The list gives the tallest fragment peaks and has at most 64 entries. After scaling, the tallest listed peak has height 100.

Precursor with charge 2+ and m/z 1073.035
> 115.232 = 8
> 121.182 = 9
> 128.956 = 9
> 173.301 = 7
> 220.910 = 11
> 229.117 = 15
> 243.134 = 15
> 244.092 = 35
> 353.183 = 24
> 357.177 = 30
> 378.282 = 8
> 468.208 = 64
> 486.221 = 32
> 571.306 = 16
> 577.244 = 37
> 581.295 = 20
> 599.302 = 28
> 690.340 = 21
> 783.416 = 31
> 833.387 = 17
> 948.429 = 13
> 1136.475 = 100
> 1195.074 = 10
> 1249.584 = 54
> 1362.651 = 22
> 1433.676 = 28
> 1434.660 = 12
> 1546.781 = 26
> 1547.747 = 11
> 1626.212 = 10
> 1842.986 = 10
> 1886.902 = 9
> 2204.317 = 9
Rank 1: ELQDIIAILGMDE[Methyl]LGEEDK (probable)
Chemical formula: C92H153N21O35S | Calculated mass: 2144.0559 Da | Explained intensity: 84% | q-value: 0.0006 | Protein: ATP synthase subunit beta (atpD, P37809) | Location: 379-397 | Organism: Bacillus subtilis | Neutral mass: 2144.055 Da
What each peak is:
577.244	y5
690.340	y6
833.387	y7
948.429	y8
1136.475	y10
1249.584	y11
1362.651	y12
1433.676	y13
1546.781	y14
243.134	b2
486.221	b4
599.302	b5
783.416	b7
353.183	b3-H2O
468.208	b4-H2O
581.295	b5-H2O
571.306	a5
229.117	int DI
244.092	int QD
357.177	int LQD

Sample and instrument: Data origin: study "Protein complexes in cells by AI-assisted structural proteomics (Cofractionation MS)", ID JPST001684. Biological source: Bacillus subtilis subsp. subtilis str. 168. The sample: strain: 168. The proteins underwent trypsin digestion. The instrument in this experiment was Q Exactive.